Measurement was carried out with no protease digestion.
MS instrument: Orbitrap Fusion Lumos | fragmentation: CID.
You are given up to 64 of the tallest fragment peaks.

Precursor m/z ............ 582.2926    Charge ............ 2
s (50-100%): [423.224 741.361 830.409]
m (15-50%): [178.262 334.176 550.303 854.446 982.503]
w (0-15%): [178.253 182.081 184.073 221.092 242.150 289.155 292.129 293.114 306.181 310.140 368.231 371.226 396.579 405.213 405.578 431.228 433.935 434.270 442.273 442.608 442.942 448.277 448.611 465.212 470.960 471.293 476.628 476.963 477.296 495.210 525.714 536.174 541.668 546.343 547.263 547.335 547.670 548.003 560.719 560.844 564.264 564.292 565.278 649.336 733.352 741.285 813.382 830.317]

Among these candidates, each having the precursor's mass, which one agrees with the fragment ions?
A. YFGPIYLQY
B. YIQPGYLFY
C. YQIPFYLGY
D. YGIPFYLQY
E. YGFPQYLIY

YGIPFYLQY, option D. Compare the matched b and y ions: 7 for A, 3 for B, 5 for C, 11 for D and 4 for E.

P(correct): 0.99
Explained peaks:
- y1, 182.081
- b2, 221.092
- int LQ, 242.150
- y2-H2O, 292.129
- y2-NH3, 293.114
- a3, 306.181
- y2, 310.140
- b3, 334.176
- y3-H2O, 405.213
- y3, 423.224
- b4, 431.228
- int PFYLQ, 649.336
- y5, 733.352
- b6, 741.361
- y6-NH3, 813.382
- y6, 830.409
- b7, 854.446
- b8, 982.503